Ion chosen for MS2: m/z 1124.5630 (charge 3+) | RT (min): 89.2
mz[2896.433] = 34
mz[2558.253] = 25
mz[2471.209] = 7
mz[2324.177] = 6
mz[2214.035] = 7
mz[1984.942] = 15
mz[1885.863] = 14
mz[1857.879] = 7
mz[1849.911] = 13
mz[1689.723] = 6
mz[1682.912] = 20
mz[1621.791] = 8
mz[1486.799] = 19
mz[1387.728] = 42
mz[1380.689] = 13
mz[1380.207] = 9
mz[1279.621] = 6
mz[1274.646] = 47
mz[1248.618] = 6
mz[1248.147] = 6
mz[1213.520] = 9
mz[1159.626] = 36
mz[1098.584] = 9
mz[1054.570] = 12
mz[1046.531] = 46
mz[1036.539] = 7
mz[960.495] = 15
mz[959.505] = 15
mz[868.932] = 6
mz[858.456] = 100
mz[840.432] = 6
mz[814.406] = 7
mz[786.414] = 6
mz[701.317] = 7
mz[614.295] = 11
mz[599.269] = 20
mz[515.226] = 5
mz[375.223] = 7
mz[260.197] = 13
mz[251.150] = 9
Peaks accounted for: int IH 251.150; y2 260.197; y3 375.223; int C[Trioxidation]IIH 515.226; int PGSLED 599.269; b5 614.295; b6 701.317; a7 786.414; b7 814.406; y8-H2O 840.432; y8 858.456; y9 959.505; y10 1046.531; y20++ 1054.570; y11 1159.626; b23-H2O++ 1248.618; y12 1274.646; y24++ 1279.621; y13 1387.728; y14 1486.799; y16 1682.912; a17 1857.879; b17 1885.863; b18 1984.942; y22 2324.177; y23 2471.209; y24 2558.253
Likeliest peptide: VC[Trioxidation]IIHSLSM[Oxidation]ESPGRDPVVIDLSTPGSLEDLK
How sure: more likely than not

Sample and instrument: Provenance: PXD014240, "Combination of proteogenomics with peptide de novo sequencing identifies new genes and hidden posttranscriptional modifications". organism=Sordaria macrospora. Conditions of this sample: strain: R19027 (wild type); genotype: wild type; genome: PRJNA391581; material: mycelium; time: 7 days; medium: BMM liquid medium; method: trypsin digestion, pH 8. The sample was digested using trypsin.